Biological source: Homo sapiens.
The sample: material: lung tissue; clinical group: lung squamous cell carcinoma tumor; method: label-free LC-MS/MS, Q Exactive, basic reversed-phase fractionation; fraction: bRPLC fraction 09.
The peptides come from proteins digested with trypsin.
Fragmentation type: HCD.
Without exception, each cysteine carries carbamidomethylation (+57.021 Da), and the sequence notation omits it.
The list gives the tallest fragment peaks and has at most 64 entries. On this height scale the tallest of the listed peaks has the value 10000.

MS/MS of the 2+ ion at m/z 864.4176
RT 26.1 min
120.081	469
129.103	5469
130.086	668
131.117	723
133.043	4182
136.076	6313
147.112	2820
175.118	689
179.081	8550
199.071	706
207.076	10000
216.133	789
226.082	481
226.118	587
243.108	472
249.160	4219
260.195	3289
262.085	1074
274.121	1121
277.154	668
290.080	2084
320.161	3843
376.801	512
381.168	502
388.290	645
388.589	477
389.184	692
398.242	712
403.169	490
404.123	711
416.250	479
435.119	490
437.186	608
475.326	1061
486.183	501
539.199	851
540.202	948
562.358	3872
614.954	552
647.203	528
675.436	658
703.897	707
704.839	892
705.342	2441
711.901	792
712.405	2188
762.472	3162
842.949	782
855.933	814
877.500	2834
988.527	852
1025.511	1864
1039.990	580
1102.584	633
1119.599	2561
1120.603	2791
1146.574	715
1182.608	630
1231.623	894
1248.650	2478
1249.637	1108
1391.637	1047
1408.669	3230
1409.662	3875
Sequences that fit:
1) (+43.01)-YICENQDSISSKLK (0.99)
Precursor error: +0.6 ppm
Matched intensity: 74%
Backbone bonds with an ion: 12 of 13
Measured neutral mass: 1726.821 Da
Annotated peaks:
120.081	469 <n/a>
129.103	5469 <y1-H2O>
130.086	668 <y1-NH3>
131.117	723 <n/a>
133.043	4182 <immonium C(cam)>
136.076	6313 <immonium Y>
147.112	2820 <y1>
175.118	689 <n/a>
179.081	8550 <a1>
199.071	706 <n/a>
207.076	10000 <b1>
216.133	789 <internal SK>
226.082	481 <n/a>
226.118	587 <n/a>
243.108	472 <internal NQ>
249.160	4219 <n/a>
260.195	3289 <y2>
262.085	1074 <internal CE-CO>
274.121	1121 <internal IC>
277.154	668 <n/a>
290.080	2084 <internal CE>
320.161	3843 <b2>
376.801	512 <n/a>
381.168	502 <n/a>
388.290	645 <y3>
388.589	477 <n/a>
389.184	692 <n/a>
398.242	712 <n/a>
403.169	490 <n/a>
404.123	711 <internal CEN>
416.250	479 <internal ISSK>
435.119	490 <n/a>
437.186	608 <n/a>
475.326	1061 <y4>
486.183	501 <n/a>
539.199	851 <n/a>
540.202	948 <n/a>
562.358	3872 <y5>
614.954	552 <n/a>
647.203	528 <n/a>
675.436	658 <y6>
703.897	707 <n/a>
704.839	892 <y12++>
705.342	2441 <n/a>
711.901	792 <n/a>
712.405	2188 <n/a>
762.472	3162 <y7>
842.949	782 <n/a>
855.933	814 <n/a>
877.500	2834 <y8>
988.527	852 <y9-NH3>
1025.511	1864 <n/a>
1039.990	580 <n/a>
1102.584	633 <y10-NH3>
1119.599	2561 <y10>
1120.603	2791 <y10 isotope>
1146.574	715 <n/a>
1182.608	630 <n/a>
1231.623	894 <y11-NH3>
1248.650	2478 <y11>
1249.637	1108 <n/a>
1391.637	1047 <y12-NH3>
1408.669	3230 <y12>
1409.662	3875 <y12 isotope>